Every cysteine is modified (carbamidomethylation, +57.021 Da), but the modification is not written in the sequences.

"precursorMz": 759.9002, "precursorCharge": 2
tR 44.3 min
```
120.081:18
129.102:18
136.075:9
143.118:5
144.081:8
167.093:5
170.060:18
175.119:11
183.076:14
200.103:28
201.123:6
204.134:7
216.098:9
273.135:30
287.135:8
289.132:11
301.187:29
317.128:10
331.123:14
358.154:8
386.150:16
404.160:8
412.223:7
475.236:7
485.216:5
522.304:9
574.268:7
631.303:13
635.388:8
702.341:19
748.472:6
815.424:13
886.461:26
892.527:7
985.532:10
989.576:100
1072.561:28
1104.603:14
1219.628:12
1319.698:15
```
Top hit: AQSQDPGSLLSLFR (0.99)
Mods: none; Precursor mass error: +1.3 ppm; Backbone bonds with an ion: 9 of 13; Organism: Equus caballus
Fragment matches: 989.576 [y9]; 200.103 [b2]; 120.081 [imm(F)]; 1319.698 [y12]; 1104.603 [y10]; 331.123 [int SQD]; 183.076 [b2-NH3]; 175.119 [y1]; 522.304 [y4]; 635.388 [y5]; 287.135 [b3]; 892.527 [y8]; 748.472 [y6]

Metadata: The sample originates from Equus caballus. Sample details: material: embryo (conceptus). Digest: trypsin. MS instrument: Q Exactive HF | fragmentation: HCD.